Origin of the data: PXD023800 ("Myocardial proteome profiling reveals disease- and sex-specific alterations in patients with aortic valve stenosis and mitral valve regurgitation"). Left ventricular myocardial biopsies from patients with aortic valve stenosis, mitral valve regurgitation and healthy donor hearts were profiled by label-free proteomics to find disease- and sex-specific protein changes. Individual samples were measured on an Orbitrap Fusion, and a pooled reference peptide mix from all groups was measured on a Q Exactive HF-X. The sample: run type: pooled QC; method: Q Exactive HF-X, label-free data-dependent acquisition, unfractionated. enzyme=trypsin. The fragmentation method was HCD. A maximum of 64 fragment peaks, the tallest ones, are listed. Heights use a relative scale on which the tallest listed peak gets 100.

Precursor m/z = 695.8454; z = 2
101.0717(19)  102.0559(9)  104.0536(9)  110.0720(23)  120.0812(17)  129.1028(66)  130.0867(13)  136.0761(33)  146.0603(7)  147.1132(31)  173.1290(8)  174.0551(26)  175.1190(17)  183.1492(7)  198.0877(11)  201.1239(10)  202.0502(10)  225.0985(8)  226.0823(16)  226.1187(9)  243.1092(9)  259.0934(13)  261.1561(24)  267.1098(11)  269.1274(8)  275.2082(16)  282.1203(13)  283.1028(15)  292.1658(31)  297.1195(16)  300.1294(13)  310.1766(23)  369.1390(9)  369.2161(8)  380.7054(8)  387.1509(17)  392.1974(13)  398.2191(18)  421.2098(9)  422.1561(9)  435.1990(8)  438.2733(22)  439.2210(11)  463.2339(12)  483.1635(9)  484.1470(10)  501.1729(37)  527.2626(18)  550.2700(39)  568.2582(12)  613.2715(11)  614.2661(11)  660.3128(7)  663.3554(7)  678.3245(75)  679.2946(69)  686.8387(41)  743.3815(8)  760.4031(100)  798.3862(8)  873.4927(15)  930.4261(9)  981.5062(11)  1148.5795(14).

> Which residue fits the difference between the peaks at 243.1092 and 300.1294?
The gap equals 57.0202 and corresponds to glycine (G), which has a residue mass of 57.0215.

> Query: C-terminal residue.
K, lysine.

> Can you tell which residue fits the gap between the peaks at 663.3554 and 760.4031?
Measured gap 97.0477 versus residue mass 97.0528: a match to proline (P).

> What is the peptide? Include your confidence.
QNGW[Dioxidation]LPISAMNK
Confidence in the match: 90%

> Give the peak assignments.
101.0717	a1
104.0536	imm M
129.1028	y1-H2O
130.0867	y1-NH3
147.1132	y1
173.1290	int IS-CO
201.1239	int IS
225.0985	b2-H2O
226.0823	b2-NH3
243.1092	b2
261.1561	y2
282.1203	b3-H2O
283.1028	b3-NH3
300.1294	b3
369.2161	int PISA
380.7054	y7++
392.1974	y3
463.2339	y4
501.1729	b4-NH3
550.2700	y5
613.2715	b5-H2O
663.3554	y6
686.8387	p-H2O++
743.3815	y7-NH3
760.4031	y7
873.4927	y8
1148.5795	y10

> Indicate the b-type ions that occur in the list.
b2 and b3.

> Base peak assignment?
What appears at m/z 760.4031 is y7, namely the last 7 residues (PISAMNK), charge 1+.

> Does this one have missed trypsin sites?
No missed cleavages.

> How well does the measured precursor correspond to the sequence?
Error +3.7 ppm vs. calculated m/z 695.8428.